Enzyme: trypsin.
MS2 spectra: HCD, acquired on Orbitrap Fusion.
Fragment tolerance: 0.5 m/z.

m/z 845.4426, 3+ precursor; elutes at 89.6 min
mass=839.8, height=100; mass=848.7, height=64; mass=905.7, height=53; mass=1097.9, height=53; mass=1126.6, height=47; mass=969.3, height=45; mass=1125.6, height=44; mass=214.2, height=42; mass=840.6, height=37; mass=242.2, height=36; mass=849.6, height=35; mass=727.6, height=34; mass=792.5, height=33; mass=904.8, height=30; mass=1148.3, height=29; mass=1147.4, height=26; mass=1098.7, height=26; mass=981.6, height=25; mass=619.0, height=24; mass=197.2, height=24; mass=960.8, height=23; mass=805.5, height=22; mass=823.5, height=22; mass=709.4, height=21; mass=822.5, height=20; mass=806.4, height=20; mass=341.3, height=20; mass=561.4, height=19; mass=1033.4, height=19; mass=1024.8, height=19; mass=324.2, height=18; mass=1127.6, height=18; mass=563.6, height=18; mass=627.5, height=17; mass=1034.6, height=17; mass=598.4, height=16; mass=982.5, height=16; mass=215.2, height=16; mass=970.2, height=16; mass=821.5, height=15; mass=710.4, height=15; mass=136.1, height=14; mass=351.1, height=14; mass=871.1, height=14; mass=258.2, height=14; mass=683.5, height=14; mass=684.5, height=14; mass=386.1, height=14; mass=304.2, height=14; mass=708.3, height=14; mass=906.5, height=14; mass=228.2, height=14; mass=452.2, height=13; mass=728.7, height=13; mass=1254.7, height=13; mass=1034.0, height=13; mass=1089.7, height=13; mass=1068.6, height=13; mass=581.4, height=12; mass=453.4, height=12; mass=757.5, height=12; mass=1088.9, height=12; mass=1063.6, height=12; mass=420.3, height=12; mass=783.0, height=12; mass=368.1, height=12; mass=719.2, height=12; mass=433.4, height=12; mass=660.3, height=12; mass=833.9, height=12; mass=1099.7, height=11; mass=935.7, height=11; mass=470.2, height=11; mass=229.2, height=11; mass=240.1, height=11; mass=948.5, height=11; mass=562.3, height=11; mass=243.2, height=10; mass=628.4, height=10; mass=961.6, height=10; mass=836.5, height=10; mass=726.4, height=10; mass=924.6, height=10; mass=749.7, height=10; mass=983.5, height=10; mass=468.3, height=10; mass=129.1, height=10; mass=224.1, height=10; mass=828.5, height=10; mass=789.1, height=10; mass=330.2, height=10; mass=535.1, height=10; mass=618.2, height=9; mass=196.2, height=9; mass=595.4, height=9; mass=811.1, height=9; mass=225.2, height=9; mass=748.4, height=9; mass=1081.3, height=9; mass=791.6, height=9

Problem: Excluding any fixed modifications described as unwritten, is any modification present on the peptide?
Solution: No reportable modification.

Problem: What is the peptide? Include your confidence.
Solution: QLVEQQILESIQGSGTYVKEER
Match confidence: near certain

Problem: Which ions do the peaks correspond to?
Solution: 136.1 (imm Y), 214.2 (a2), 242.2 (b2), 304.2 (y2), 324.2 (b3-NH3), 341.3 (b3), 433.4 (y3), 470.2 (b4), 561.4 (y4), 598.4 (b5), 627.5 (y11²⁺), 660.3 (y5), 709.4 (b6-NH3), 726.4 (b6), 727.6 (y13²⁺), 805.5 (y6-H2O), 821.5 (b7-H2O), 822.5 (b7-NH3), 823.5 (y6), 839.8 (parent-H2O³⁺), 848.7 (y15²⁺), 904.8 (y16²⁺), 924.6 (y7 or a8), 969.3 (y17²⁺), 981.6 (y8), 982.5 (y8 isotope), 1033.4 (y18²⁺), 1063.6 (b9-H2O), 1068.6 (y9), 1097.9 (y19²⁺), 1125.6 (y10), 1147.4 (y20²⁺)

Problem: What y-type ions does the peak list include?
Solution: y2, y3, y4, y5, y6, y8, y9, y10, y11, y13, y15, y16, y17, y18, y19 and y20.

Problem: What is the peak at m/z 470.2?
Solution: m/z 470.2, ion b4, the first 4 residues (QLVE), charge 1+.